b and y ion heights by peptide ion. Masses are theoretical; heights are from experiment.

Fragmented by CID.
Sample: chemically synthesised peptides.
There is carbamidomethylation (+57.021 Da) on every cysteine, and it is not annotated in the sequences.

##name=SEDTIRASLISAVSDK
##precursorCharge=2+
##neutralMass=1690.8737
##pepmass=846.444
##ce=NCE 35
m/e | int [%] | label
---: | ---: | ---:
262.140 | 6.3 | y2
332.109 | 2.6 | b3
349.172 | 43.8 | y3
433.157 | 2.9 | b4
448.240 | 21.6 | y4
460.258 | 4.5 | y9^2
487.251 | 3.3 | b9^2
519.277 | 14.9 | y5
543.793 | 4.4 | b10^2
546.241 | 1.9 | b5
573.828 | 4.7 | y11^2
587.309 | 4.2 | b11^2
606.309 | 59.4 | y6
622.828 | 4.1 | b12^2
630.370 | 8.2 | y12^2
672.362 | 8.1 | b13^2
680.893 | 84.8 | y13^2
702.342 | 16.9 | b6
715.878 | 5.4 | b14^2
719.393 | 22.1 | y7
738.407 | 64.8 | y14^2
773.379 | 16.7 | b7
773.391 | 16.7 | b15^2
832.477 | 12.9 | y8
860.411 | 11.3 | b8
919.509 | 12.0 | y9
973.495 | 45.6 | b9
990.547 | 19.3 | y10
1086.579 | 100.0 | b10
1146.648 | 8.5 | y11
1173.611 | 26.3 | b11
1244.648 | 54.5 | b12
1259.732 | 1.9 | y12
1343.717 | 89.6 | b13
1360.779 | 2.6 | y13
1430.749 | 21.3 | b14
1475.806 | 1.8 | y14
1545.776 | 48.4 | b15
//

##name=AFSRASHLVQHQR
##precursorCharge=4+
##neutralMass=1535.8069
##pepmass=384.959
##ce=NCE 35
m/e | int [%] | label
---: | ---: | ---:
147.417 | 0.2 | y3^3
152.092 | 0.1 | y2^2
175.119 | 2.0 | y1
190.103 | 0.1 | y4^3
219.113 | 5.2 | b2
220.622 | 2.9 | y3^2
223.126 | 0.3 | y5^3
231.627 | 0.2 | b4^2
253.130 | 3.0 | b7^3
267.145 | 2.2 | b5^2
284.651 | 0.7 | y4^2
290.824 | 0.5 | b8^3
303.178 | 7.5 | y2
306.507 | 4.1 | y7^3
310.661 | 8.8 | b6^2
323.847 | 0.8 | b9^3
334.185 | 6.2 | y5^2
335.518 | 1.4 | y8^3
359.197 | 1.2 | y9^3
366.533 | 2.8 | b10^3
379.191 | 13.7 | b7^2
390.727 | 6.1 | y6^2
411.230 | 1.9 | y10^3
412.220 | 3.1 | b11^3
435.733 | 6.5 | b8^2
440.236 | 100.0 | y3
440.241 | 100.0 | y11^3
459.257 | 4.3 | y7^2
462.246 | 0.9 | b4
485.267 | 3.2 | b9^2
489.264 | 52.9 | y12^3
502.773 | 0.6 | y8^2
533.283 | 0.6 | b5
538.291 | 1.2 | y9^2
549.296 | 4.9 | b10^2
568.295 | 8.6 | y4
616.342 | 0.1 | y10^2
617.826 | 0.5 | b11^2
620.315 | 1.3 | b6
659.858 | 0.1 | y11^2
667.363 | 3.5 | y5
681.855 | 0.1 | b12^2
757.374 | 0.6 | b7
780.448 | 0.5 | y6
870.458 | 0.1 | b8
917.506 | 0.1 | y7
969.526 | 0.1 | b9
1004.538 | 0.1 | y8
//

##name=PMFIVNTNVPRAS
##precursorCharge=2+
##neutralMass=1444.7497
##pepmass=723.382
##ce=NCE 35
m/e | int [%] | label
---: | ---: | ---:
229.101 | 6.8 | b2
333.188 | 2.4 | y3
376.169 | 21.6 | b3
430.241 | 100.0 | y4
479.259 | 0.4 | y9^2
489.253 | 23.1 | b4
529.309 | 15.5 | y5
535.801 | 0.2 | y10^2
588.321 | 22.5 | b5
609.336 | 2.8 | y11^2
635.342 | 9.6 | b11^2
643.352 | 18.3 | y6
670.861 | 24.5 | b12^2
702.364 | 6.6 | b6
744.400 | 16.3 | y7
803.412 | 4.2 | b7
858.443 | 58.3 | y8
917.455 | 5.2 | b8
957.511 | 49.8 | y9
1016.523 | 52.6 | b9
1070.595 | 16.5 | y10
1113.576 | 2.4 | b10
1217.664 | 20.9 | y11
1269.677 | 0.1 | b11
1348.704 | 1.3 | y12
//

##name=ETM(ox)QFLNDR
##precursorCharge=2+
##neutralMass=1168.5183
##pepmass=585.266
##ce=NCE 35
m/e | int [%] | label
---: | ---: | ---:
175.119 | 11.5 | y1
231.098 | 15.7 | b2
259.140 | 4.8 | y4^2
290.146 | 24.8 | y2
332.674 | 2.8 | y5^2
378.133 | 5.7 | b3
404.189 | 78.3 | y3
470.221 | 51.3 | y7^2
506.192 | 30.5 | b4
517.273 | 100.0 | y4
520.745 | 36.6 | y8^2
653.260 | 26.9 | b5
664.341 | 62.5 | y5
766.344 | 23.6 | b6
792.400 | 37.5 | y6
880.387 | 14.9 | b7
939.435 | 18.7 | y7
995.414 | 14.7 | b8
1040.483 | 9.2 | y8
//

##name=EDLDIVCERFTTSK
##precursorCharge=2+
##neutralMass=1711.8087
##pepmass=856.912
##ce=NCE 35
m/e | int [%] | label
---: | ---: | ---:
245.077 | 0.5 | b2
335.193 | 4.4 | y3
358.161 | 1.6 | b3
434.730 | 0.1 | y7^2
436.240 | 2.8 | y4
473.188 | 7.3 | b4
514.745 | 1.4 | y8^2
564.279 | 2.6 | y9^2
583.309 | 5.2 | y5
586.272 | 5.8 | b5
620.821 | 62.9 | y10^2
639.295 | 0.8 | b10^2
678.335 | 11.5 | y11^2
685.340 | 4.2 | b6
689.819 | 0.2 | b11^2
734.877 | 100.0 | y12^2
739.410 | 16.6 | y6
740.343 | 5.0 | b12^2
783.859 | 4.1 | b13^2
792.390 | 23.6 | y13^2
845.371 | 0.7 | b7
868.452 | 6.9 | y7
974.414 | 2.3 | b8
1028.483 | 43.5 | y8
1127.551 | 40.8 | y9
1130.515 | 8.3 | b9
1240.635 | 11.2 | y10
1277.583 | 5.7 | b10
1355.662 | 4.9 | y11
1378.631 | 7.7 | b11
1468.746 | 0.7 | y12
1479.678 | 8.3 | b12
1566.710 | 5.4 | b13
1583.773 | 0.5 | y13
//

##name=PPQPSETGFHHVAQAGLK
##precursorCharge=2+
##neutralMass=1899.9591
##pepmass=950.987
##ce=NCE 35
m/e | int [%] | label
---: | ---: | ---:
317.218 | 4.7 | y3
323.171 | 18.8 | b3
388.255 | 20.3 | y4
420.224 | 1.7 | b4
507.256 | 5.1 | b5
516.314 | 12.6 | y5
554.307 | 1.1 | y10^2
582.817 | 0.3 | y11^2
587.351 | 47.7 | y6
608.281 | 29.5 | b11^2
633.341 | 6.5 | y12^2
636.299 | 10.7 | b6
657.815 | 27.1 | b12^2
686.420 | 22.0 | y7
737.346 | 6.3 | b7
741.378 | 5.6 | y14^2
757.363 | 51.1 | b14^2
789.905 | 54.7 | y15^2
792.881 | 40.9 | b15^2
821.392 | 65.5 | b16^2
823.478 | 54.9 | y8
853.934 | 11.8 | y16^2
877.934 | 100.0 | b17^2
902.460 | 70.6 | y17^2
960.537 | 13.3 | y9
1078.495 | 47.2 | b10
1107.606 | 4.5 | y10
1164.627 | 12.8 | y11
1215.554 | 23.9 | b11
1265.675 | 21.4 | y12
1314.623 | 44.0 | b12
1385.660 | 19.0 | b13
1394.718 | 1.2 | y13
1513.718 | 13.2 | b14
1578.802 | 36.3 | y15
1584.755 | 7.7 | b15
1706.861 | 0.7 | y16
1754.861 | 0.8 | b17
1803.914 | 1.1 | y17
//